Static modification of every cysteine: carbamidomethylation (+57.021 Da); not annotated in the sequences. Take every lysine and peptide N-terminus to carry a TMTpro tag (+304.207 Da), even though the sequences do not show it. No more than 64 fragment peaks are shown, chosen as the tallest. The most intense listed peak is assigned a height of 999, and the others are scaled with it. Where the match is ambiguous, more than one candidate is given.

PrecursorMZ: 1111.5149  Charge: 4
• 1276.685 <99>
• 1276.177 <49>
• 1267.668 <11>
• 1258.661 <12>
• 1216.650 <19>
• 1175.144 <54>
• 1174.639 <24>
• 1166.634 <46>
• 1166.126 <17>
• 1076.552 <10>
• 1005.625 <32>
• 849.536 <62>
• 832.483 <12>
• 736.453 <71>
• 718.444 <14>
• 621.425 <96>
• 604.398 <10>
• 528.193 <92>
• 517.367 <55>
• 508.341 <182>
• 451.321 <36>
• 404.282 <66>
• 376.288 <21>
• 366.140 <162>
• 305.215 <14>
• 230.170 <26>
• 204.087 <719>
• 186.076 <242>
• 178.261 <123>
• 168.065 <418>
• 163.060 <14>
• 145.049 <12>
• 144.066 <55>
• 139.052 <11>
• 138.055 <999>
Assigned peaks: 451.321 = y1, 508.341 = y2, 621.425 = y3, 736.453 = y4, 849.536 = y5, 1005.625 = y7, 404.282 = b1, 517.367 = b2, 604.398 = b3, 718.444 = b4, 832.483 = b5, 376.288 = a1, 138.055 = oxonium HexNAc fragment, 144.066 = oxonium HexNAc fragment, 168.065 = oxonium HexNAc-2H2O, 186.076 = oxonium HexNAc-H2O, 204.087 = oxonium HexNAc, 366.140 = oxonium HexHexNAc, 528.193 = oxonium Hex2HexNAc, 1174.639 = Y0++, 1276.177 = Y1++, 305.215 = cleaved tag, 1175.144 = Y0++ M+1, 1276.685 = Y1++ M+1
First choice: VISNNCTSYGVLDIGK with an N-glycan of about 2093 Da, composition not settled, taking the precursor as the M+2 isotope peak [highly likely, 90%]

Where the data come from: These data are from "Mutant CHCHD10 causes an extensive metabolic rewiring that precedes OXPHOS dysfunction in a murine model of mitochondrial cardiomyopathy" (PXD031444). Sample species: Mus musculus. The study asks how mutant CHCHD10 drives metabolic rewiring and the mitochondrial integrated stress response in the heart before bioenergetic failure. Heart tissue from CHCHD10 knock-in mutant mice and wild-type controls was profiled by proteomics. Experimental condition: material: heart. The proteins had been digested by trypsin. Instrument and fragmentation method: Orbitrap Fusion Lumos, HCD.